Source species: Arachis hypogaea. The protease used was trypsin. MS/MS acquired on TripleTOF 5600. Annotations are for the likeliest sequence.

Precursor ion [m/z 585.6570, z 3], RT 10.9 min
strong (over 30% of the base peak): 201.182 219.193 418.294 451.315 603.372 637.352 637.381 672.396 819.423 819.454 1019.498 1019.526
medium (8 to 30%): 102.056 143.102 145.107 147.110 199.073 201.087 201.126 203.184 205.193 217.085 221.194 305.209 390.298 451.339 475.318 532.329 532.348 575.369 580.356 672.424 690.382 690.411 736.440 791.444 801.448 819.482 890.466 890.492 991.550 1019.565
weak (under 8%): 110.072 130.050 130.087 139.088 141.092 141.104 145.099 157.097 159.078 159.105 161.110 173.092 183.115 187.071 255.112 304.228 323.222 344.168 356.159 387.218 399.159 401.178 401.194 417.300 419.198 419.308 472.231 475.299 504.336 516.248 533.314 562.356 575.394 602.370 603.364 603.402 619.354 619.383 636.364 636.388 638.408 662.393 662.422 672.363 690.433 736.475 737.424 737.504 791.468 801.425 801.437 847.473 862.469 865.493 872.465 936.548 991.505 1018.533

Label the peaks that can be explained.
{"451.315": "y1+ +K(itraq8)", "580.356": "y2+ +E", "637.381": "y3+ +G", "736.440": "y4+ +V", "865.493": "y5+ +E", "936.548": "y6+ +A", "418.294": "b1+ +(itraq8)-I", "475.318": "b2+ +G", "532.348": "b3+ +G", "603.372": "b4+ +A", "690.411": "b5+ +S", "819.454": "b6+ +E", "890.492": "b7+ +A", "1019.526": "b8+ +E", "562.356": "y2-H2O+", "619.383": "y3-H2O+", "847.473": "y5-H2O+", "672.396": "b5-H2O+", "801.437": "b6-H2O+", "872.465": "b7-H2O+", "390.298": "a1+", "504.336": "a3+", "157.097": "internal VG", "159.078": "internal AS", "173.092": "internal EA-CO", "187.071": "internal GE", "201.087": "internal EA", "102.056": "imm E"}

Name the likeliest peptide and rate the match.
(itraq8)-IGGASEAEVGEK(itraq8)
Chance of being right: 99%
Other contenders: -

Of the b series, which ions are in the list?
b1, b2, b3, b4, b5, b6, b7 and b8.

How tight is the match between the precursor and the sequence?
Against the calculated m/z of 585.6630, the error is -10.2 ppm.